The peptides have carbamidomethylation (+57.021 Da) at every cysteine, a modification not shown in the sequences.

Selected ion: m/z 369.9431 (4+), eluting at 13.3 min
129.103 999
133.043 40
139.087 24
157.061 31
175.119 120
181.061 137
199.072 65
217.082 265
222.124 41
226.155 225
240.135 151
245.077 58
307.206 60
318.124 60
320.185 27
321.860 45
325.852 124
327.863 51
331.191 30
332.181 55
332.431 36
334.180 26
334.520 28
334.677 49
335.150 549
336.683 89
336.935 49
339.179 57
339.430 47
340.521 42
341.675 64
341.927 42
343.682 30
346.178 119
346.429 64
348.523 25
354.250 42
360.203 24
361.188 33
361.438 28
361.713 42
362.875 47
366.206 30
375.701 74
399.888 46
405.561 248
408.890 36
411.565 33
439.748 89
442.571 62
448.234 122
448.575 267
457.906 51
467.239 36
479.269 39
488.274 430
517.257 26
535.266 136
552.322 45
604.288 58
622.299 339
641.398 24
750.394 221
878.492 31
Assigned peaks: y1 +R 175.119, y2 +C 335.150, y3 +L 448.234, y4 +S 535.266, y5 +S 622.299, y6 +K 750.394, y6^2 375.701, y7 +K 878.492, y7^2 439.748, y8^2 +P 488.274, y8^3 325.852, y9^2 +K 552.322, y10^3 +E 411.565, b2 +DE 245.077, y2-17 318.124, y4-18 517.257, y5-18 604.288, y8-18^2 479.269, a2 217.082, KP internal 226.155, KPK internal 354.250, PKKSSL internal 641.398, imm(C(cam)) 133.043
Peptide: DEEKPKKSSLCR (secure)
Mods: only the fixed ones; Mass error: +2.1 ppm; Intensity explained: 48%; Backbone bonds with an ion: 10 of 11; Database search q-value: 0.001; Residues the ladder does not order: D1-E2

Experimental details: The enzyme used for digestion was Asp-N. Instrument = Orbitrap Exploris 480; fragmentation = HCD.